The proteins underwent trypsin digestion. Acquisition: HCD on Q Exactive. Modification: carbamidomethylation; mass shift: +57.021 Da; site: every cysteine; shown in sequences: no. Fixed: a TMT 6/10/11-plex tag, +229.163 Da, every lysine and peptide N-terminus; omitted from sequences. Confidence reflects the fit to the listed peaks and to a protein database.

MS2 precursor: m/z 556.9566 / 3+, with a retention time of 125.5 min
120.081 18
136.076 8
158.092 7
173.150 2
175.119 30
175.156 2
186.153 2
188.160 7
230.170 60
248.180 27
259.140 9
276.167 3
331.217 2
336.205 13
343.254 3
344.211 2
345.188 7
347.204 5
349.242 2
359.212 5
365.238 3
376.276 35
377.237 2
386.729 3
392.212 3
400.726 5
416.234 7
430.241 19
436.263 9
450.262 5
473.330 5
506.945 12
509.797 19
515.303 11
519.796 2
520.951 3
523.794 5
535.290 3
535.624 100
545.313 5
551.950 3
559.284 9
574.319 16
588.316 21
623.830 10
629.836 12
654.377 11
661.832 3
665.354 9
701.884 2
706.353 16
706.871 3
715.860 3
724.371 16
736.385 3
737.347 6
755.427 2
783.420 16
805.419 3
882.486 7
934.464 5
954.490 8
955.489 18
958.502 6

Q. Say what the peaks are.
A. y1 at 175.119, y2 at 276.167, y3 at 347.204, b1 at 359.212, b2 at 416.234, b3 at 515.303, b4^2+ at 336.205, b5^2+ at 400.726, b6^2+ at 450.262, b7^2+ at 523.794, b8^2+ at 588.316, b9^2+ at 661.832, y1-NH3 at 158.092, y2-NH3 at 259.140, y4-CH4SO at 430.241, y5-CH4SO at 559.284, y6-CH4SO at 706.353, y7-CH4SO at 805.419, y8-CH4SO at 934.464, b4-NH3 at 654.377, b5-NH3 at 783.420, b5-NH3^2+ at 392.212, b6-NH3 at 882.486, a1 at 331.217, p-CH4SO^3+ at 535.624, imm F at 120.081, intact tag at 230.170

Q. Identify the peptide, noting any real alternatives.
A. EGVREVFEM(ox)ATR
P(correct): 0.99

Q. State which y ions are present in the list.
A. y1, y2 and y3.

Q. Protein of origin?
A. Rho-related GTP-binding protein RhoC (RHOC, P08134), residues 165 to 176.

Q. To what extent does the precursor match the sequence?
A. Referenced to the computed m/z of 556.9574, the error is -1.5 ppm.

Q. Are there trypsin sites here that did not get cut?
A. The chain stayed uncut after R4, which makes 1.